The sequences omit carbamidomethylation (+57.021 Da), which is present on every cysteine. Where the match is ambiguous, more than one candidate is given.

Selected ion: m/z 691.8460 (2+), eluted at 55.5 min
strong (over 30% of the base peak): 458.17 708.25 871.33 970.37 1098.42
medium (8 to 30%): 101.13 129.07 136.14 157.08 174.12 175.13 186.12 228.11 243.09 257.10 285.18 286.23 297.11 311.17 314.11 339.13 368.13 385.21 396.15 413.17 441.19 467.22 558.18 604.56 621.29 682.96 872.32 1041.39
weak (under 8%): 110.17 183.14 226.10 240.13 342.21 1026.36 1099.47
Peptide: VGQGAVYSYPWR - 0.99
Elemental formula: C65H91N17O17; Calculated mass: 1381.6779 Da; Error: -0.3 ppm; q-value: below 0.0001; Protein match: Putative virion structural protein 11 (SPN3US_0140, G5DEN3); Species: Salmonella phage; Measured neutral mass: 1381.677 Da; Order not fixed by the main ion series: V1-Q3, P10-W11
Interpreted peaks: a2 (129.07); imm. Y (136.14); b2 or y1-H2O (157.08); y1 (175.13); a3 (257.10); b3 (285.18); a4 (314.11); b4 (342.21); a5 (385.21); b5-NH3 (396.15); b5 (413.17); y3-NH3 (441.19); y3 (458.17); y4 (621.29); prec-H2O 2+ (682.96); y5 (708.25); y6 (871.33); y6 isotope (872.32); y7 (970.37); y8 (1041.39); y9 (1098.42); y9 isotope (1099.47)

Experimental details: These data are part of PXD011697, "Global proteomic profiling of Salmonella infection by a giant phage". Sample source (organism): Salmonella phage SPN3US. Sample conditions: material: cells; medium: M9CA medium with glucose. Proteins were digested with trypsin. Run on Orbitrap Fusion Lumos. Fragment masses are of low resolution, good to about 0.5 m/z.